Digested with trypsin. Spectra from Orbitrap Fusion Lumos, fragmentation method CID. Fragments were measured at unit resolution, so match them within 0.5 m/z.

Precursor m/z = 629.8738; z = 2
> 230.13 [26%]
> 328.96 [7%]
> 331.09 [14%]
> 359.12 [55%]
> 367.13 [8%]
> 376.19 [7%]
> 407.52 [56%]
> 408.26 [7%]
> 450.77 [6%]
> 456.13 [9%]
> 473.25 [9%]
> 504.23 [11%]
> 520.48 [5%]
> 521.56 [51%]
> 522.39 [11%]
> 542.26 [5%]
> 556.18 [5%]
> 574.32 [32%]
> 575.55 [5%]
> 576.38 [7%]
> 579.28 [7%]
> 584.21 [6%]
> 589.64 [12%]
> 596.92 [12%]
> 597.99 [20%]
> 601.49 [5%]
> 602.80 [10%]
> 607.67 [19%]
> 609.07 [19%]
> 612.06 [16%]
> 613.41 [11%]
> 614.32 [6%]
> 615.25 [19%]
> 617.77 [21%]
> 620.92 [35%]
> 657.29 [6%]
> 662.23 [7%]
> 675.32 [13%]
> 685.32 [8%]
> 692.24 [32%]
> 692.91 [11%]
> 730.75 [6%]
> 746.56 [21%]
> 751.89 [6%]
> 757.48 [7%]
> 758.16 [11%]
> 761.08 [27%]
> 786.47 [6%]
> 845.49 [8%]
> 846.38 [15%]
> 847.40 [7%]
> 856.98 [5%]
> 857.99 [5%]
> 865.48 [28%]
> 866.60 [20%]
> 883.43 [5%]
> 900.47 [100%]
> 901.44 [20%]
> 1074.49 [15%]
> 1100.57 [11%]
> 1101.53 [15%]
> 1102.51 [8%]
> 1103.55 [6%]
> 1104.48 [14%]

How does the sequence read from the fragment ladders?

For the precursor at m/z 629.8738 in charge state 2+, the neutral mass is 1257.733 Da.

y ladder as read from the C-terminus, with water plus a proton (19.018) as the base:
y1 376.19: +357.17 = K(+229.16)
y3 574.32: +198.13 = a gap that could be P + T, or V + V
y4 675.32: +101.00 = T
y6 900.47: +225.15 = a gap that could be P + Q
Delta mass, final y ion to intact peptide (MH+): 358.27 = E with the terminal +229.16

b fragments, read from the N-terminus, starting with one proton (1.007):
b1 359.12: +358.11 = E with the terminal +229.16
b2 456.13: +97.01 = P
b3 584.21: +128.08 = Q
b4 685.32: +101.11 = T
Last b -> MH+ - H2O (whole peptide): 555.41 = a gap of unknown composition

That gives [TMT6plex]-EPQT{198.13}K[TMT6plex]; these steps do not settle the rest.

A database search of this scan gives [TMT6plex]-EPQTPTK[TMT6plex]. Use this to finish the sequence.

198.13: PT, 198.100 by calculation
Peptide mass: 1257.733 Da (calculated).

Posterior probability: 0.85
Fragment assignments:
a1+ 331.09
b1+ 359.12
y1+ 376.19
y6++ 450.77
b2+ 456.13
y3+ 574.32
b3+ 584.21
parent-H2O++ 620.92
y4+ 675.32
b4+ 685.32
y5-NH3+ 786.47
b6-H2O+ 865.48
y6+ 900.47
y6+ 13C 901.44